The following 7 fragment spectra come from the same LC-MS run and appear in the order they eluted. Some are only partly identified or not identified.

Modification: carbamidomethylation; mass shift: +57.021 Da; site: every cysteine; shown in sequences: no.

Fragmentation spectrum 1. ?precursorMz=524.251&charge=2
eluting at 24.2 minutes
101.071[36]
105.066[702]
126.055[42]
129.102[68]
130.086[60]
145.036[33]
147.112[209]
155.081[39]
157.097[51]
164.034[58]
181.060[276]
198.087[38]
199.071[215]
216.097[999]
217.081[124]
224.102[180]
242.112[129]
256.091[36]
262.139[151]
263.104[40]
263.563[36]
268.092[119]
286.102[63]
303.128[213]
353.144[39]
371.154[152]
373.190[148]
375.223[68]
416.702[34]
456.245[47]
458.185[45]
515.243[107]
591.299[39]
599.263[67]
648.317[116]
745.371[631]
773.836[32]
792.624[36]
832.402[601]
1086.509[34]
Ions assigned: 147.112 is y1 +K, 262.139 is y2 +D, 745.371 is y7, 373.190 is y7++, 832.402 is y8 +S, 416.702 is y8++, 216.097 is b2 +QS, 303.128 is b3 +S, 129.102 is y1-H2O, 130.086 is y1-NH3, 198.087 is b2-H2O, 199.071 is b2-NH3, 286.102 is b3-NH3, 101.071 is a1, 515.243 is p-H2O++
Candidate: QSSDSAIPDK
Confidence: low, 45%
Not ruled out: none in contention

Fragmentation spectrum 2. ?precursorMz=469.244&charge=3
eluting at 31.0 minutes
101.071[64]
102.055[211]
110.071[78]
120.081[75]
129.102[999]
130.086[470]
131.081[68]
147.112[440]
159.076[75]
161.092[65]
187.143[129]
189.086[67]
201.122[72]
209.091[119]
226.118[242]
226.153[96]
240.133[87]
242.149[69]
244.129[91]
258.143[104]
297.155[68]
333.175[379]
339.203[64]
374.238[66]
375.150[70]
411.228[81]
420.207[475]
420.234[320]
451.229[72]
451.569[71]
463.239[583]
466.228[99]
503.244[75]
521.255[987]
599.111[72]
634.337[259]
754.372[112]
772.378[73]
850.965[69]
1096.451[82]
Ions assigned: 147.112 is y1 +K, 333.175 is y3 +GE, 420.207 is y4 +S, 521.255 is y5 +T, 634.337 is y6 +I, 244.129 is b2 +DK, 772.378 is b7, 129.102 is y1-H2O, 130.086 is y1-NH3, 258.143 is y2-H2O, 503.244 is y5-H2O, 226.118 is b2-H2O, 339.203 is b3-H2O, 754.372 is b7-H2O, 463.239 is p-H2O+++, 131.081 is internal GT-CO, 159.076 is internal GT, 161.092 is internal TS-CO, 189.086 is internal TS, 242.149 is internal LQ, 375.150 is internal TSGE, 101.071 is immonium Q, 102.055 is immonium E
Candidate: DKLQEGTITSGEK
Confidence: high, 99%
Not ruled out: none in contention
Share of listed intensity explained: 78%; Protein: ATP synthase subunit gamma (Bm13860, A0A1I9GD19); Species: Brugia malayi

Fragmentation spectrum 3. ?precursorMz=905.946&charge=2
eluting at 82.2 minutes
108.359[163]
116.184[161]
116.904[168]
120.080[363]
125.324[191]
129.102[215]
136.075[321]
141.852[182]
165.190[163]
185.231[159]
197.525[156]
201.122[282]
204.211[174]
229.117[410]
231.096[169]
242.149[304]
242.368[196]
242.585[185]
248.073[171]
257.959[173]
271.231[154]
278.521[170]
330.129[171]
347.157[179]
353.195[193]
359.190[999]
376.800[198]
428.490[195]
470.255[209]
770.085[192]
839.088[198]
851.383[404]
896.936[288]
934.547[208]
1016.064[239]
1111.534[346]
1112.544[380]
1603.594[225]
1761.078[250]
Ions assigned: 359.190 is y3 +PDK, 851.383 is y7, 1111.534 is y9 +FI, 229.117 is b2 +LD, 470.255 is b4 +LQ, 129.102 is y1-H2O, 201.122 is a2, 896.936 is p-H2O++, 120.080 is immonium F, 136.075 is immonium Y, 1112.544 is y9 isotope
Candidate: LDLQTEFIYSNQPDK
Confidence: fairly high, 85%
Not ruled out: none in contention
Share of listed intensity explained: 44%; Protein: Vitellogenin domain-containing protein (Bm14109, A0A4E9FEZ1); Species: Brugia malayi

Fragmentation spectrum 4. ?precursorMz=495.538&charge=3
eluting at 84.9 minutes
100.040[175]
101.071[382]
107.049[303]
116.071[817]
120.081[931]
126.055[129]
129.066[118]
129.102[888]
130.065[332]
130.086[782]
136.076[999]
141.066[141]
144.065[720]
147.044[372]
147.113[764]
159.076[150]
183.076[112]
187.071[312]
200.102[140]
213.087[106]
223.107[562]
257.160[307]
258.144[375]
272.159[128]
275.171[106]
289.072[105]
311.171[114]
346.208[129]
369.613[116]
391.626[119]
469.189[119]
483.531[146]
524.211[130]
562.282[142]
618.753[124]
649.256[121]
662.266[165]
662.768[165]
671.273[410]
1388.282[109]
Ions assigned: no assignments
Candidate: none found

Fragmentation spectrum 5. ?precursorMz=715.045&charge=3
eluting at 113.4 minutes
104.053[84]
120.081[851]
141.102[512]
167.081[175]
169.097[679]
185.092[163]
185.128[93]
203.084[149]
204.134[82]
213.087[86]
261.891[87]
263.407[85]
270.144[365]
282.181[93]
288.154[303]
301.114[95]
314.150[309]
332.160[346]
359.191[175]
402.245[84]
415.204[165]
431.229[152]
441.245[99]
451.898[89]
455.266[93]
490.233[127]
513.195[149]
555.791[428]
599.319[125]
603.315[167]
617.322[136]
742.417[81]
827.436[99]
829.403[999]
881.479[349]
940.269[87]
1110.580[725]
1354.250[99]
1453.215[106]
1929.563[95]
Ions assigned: 204.134 is y2 +GK, 617.322 is y6, 829.403 is y8 +PD, 415.204 is y8++, 1110.580 is y11 +PAL, 555.791 is y11++, 827.436 is y16++, 288.154 is b3 +SSI, 359.191 is b4 +A, 490.233 is b5 +M, 603.315 is b6 +L, 599.319 is y6-H2O, 270.144 is b3-H2O, 141.102 is internal PA-CO, 167.081 is internal PS-H2O, 169.097 is internal PA, 185.092 is internal PS, 185.128 is internal IA, 203.084 is internal AM, 213.087 is internal PD, 282.181 is internal PAL, 301.114 is internal GNE, 314.150 is internal PSF-H2O, 332.160 is internal PSF, 431.229 is internal PSFV, 513.195 is internal PDGNE, 104.053 is immonium M, 120.081 is immonium F
Candidate: SSIAMLPSFVPALPDGNEIGK
Confidence: fairly high, 90%
Not ruled out: none in contention
Share of listed intensity explained: 85%

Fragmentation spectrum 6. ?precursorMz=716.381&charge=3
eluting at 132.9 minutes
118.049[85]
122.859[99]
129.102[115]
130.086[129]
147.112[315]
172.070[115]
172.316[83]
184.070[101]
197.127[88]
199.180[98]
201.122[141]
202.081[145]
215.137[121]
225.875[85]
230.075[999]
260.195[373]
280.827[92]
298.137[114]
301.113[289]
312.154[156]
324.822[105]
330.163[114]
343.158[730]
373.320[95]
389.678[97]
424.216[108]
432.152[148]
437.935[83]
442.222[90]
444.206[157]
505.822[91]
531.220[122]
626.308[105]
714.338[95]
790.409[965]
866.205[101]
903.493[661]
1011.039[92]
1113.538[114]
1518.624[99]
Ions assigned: 147.112 is y1 +K, 260.195 is y2 +L, 790.409 is y7, 903.493 is y8 +I, 230.075 is b2 +ND, 343.158 is b3 +I, 444.206 is b4 +T, 129.102 is y1-H2O, 130.086 is y1-NH3, 626.308 is b6-H2O, 1113.538 is b11-H2O, 202.081 is a2, 172.070 is internal GN, 197.127 is internal IT-H2O, 201.122 is internal SI, 215.137 is internal IT, 301.113 is internal GNE, 312.154 is internal DIT-H2O, 330.163 is internal DIT, 432.152 is internal GNEM
Candidate: NDITSISAITDIIGNEMVLK
Confidence: fairly high, 90%
Not ruled out: none in contention
Share of listed intensity explained: 76%; Protein: Vitellogenin domain-containing protein (Bm14109, A0A4E9FEZ1); Species: Brugia malayi

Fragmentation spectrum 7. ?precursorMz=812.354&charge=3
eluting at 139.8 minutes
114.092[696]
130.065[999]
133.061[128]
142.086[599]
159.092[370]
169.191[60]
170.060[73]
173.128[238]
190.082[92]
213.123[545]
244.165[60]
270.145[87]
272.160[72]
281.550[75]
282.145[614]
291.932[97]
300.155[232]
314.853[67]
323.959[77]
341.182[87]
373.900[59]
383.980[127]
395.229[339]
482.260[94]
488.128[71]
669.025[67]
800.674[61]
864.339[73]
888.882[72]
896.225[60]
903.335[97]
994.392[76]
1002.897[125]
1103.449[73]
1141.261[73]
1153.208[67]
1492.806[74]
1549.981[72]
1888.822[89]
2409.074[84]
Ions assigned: no assignments
Candidate: unidentified

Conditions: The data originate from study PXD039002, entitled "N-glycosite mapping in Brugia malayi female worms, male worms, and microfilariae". The specimen is from Brugia malayi. The study maps N-linked glycosylation sites across the proteome of the filarial parasite Brugia malayi at three host stages: adult female worms, adult male worms and microfilariae. Tryptic peptides were deglycosylated with PNGase F in 18O water, either without enrichment (total) or after Fbs1-GYR enrichment of N-glycopeptides. Each stage sample was a pooled lysate analysed in technical triplicate. Experimental condition: material: whole worms; time: adult female; treatment: PNGase F deglycosylation in 18O water; extract: total tryptic peptides (no enrichment). For digestion, trypsin was used. Recorded with HCD fragmentation (instrument: Q Exactive).